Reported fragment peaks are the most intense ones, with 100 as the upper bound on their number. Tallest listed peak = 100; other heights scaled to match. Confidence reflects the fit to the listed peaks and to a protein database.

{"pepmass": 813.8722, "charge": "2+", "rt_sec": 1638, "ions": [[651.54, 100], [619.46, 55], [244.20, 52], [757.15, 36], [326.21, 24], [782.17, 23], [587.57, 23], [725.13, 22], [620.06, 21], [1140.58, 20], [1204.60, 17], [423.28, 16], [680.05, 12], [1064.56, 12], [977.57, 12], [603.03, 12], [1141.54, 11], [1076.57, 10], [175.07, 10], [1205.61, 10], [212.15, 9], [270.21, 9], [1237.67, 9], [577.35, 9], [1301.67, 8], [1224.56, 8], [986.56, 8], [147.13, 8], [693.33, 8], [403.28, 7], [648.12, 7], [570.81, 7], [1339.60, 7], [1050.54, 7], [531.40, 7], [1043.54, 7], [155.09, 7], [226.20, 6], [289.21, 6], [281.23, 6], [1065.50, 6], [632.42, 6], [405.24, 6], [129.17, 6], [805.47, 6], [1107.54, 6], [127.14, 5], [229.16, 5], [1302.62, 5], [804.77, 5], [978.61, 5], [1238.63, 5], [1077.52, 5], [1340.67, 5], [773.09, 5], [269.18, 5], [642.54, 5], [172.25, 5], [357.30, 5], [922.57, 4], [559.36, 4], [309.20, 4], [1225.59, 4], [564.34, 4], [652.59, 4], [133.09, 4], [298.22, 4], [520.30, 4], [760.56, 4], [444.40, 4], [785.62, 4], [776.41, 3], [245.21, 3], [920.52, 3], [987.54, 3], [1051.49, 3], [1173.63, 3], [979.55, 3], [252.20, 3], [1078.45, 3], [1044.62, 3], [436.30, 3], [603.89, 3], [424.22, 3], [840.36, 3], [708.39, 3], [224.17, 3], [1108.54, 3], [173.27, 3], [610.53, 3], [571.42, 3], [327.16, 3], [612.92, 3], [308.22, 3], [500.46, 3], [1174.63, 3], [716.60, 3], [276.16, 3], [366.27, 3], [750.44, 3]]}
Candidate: GGPGGPPGPLM(+15.99)EQM(+15.99)GGR
Match confidence: 99%
Modifications: oxidation on M11 and oxidation on M14; Chemical formula: C66H107N21O23S2; Precursor error: +0.5 ppm; Bond coverage: 13 of 16; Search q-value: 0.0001; Source protein: RNA-binding protein EWS (EWSR1, Q01844); Position in protein: 616-632; Species: Homo sapiens; Observed mass: 1625.730 Da; Order taken from the database: P9-L10
Interpreted peaks: 175.07 y1, 212.15 b3, 269.18 b4, 289.21 y3, 298.22 a5, 308.22 b5-H2O, 326.21 b5, 405.24 b6-H2O, 423.28 b6, 424.22 b6 M+1, 436.30 y4, 520.30 b7, 559.36 b8-H2O, 564.34 y5, 577.35 b8, 603.03 y11++, 651.54 y12++, 680.05 y13++, 693.33 y6, 708.39 y14++, 757.15 y15++, 840.36 y7, 1050.54 y9, 1051.49 y9 M+1, 1107.54 y10, 1108.54 y10 M+1, 1173.63 b13-H2O, 1204.60 y11, 1205.61 y11 M+1, 1301.67 y12, 1302.62 y12 M+1

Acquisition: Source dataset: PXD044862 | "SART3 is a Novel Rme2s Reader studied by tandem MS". The sample under study is from Homo sapiens. The protein sample was treated with trypsin for digestion. Peptides were fragmented with HCD and the spectra were recorded on Orbitrap Fusion. Expect fragment mass errors of up to 0.5 m/z.